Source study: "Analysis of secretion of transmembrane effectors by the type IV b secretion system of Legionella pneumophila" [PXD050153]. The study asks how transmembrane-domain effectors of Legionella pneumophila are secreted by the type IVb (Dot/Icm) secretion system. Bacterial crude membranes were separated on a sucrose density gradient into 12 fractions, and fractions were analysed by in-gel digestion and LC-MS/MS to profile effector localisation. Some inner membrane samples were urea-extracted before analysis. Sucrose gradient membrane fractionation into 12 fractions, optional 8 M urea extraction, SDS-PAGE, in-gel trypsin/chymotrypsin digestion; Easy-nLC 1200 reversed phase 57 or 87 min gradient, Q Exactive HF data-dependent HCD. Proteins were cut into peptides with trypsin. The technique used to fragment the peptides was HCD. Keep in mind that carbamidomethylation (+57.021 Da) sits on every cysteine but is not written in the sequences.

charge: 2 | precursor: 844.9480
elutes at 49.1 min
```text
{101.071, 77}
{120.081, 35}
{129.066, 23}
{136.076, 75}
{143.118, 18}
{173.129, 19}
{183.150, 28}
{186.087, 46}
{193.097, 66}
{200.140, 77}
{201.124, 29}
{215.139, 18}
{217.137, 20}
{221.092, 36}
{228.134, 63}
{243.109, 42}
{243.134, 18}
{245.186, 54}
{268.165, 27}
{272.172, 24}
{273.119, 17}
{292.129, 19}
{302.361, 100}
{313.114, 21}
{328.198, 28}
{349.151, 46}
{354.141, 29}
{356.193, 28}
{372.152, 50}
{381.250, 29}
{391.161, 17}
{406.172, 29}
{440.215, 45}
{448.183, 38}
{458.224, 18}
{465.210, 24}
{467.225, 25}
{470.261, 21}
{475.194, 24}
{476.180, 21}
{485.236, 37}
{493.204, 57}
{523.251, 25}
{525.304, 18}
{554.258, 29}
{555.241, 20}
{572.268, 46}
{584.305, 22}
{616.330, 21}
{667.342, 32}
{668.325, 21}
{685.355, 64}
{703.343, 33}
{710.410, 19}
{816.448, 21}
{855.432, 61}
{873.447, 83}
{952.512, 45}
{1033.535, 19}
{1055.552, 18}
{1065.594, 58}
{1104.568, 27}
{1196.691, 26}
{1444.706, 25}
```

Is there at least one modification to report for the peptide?
No.

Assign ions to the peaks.
245.186 → y2 +IL
616.330 → y6
816.448 → y8 +TV
1196.691 → y12
221.092 → b2 +GY
349.151 → b3 +Q
406.172 → b4 +G
493.204 → b5 +S
703.343 → b7 +PI
873.447 → b9 +GI
1444.706 → b15
470.261 → y5-NH3
475.194 → b5-H2O
476.180 → b5-NH3
855.432 → b9-H2O
1055.552 → b11-H2O
193.097 → a2
465.210 → a5
243.109 → internal-GAN
268.165 → internal-PIG
273.119 → internal-QGS
356.193 → internal-GANI
372.152 → internal-EGAN
381.250 → internal-PIGI
101.071 → imm. Q
136.076 → imm. Y

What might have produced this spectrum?
- GYQGSPIGITVEGANIL - secure

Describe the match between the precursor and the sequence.
The theoretical m/z is 844.9463, which gives an error of +2.0 ppm.

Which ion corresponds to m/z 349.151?
The ion observed at m/z 349.151 is b3. It represents the first 3 residues (GYQ), charge 1+.